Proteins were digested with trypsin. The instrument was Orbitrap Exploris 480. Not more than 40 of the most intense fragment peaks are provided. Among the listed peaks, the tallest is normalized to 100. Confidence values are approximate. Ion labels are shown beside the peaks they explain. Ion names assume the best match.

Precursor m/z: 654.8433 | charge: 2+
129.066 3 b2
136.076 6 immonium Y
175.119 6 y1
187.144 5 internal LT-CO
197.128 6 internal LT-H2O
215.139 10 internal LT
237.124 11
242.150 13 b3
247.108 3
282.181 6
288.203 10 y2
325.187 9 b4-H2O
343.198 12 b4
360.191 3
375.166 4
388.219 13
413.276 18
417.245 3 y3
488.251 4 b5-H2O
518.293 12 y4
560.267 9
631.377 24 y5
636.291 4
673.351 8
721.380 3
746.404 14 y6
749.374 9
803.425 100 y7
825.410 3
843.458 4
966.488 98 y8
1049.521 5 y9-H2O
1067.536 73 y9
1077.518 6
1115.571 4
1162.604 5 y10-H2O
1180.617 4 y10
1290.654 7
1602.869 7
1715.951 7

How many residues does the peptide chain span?
12 amino acid residues.

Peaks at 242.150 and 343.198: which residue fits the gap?
Gap 101.048: threonine (T), residue mass 101.048.

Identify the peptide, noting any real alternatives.
- GALTYGDITELR - firm, 99%

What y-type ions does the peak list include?
y1, y2, y3, y4, y5, y6, y7, y8, y9 and y10.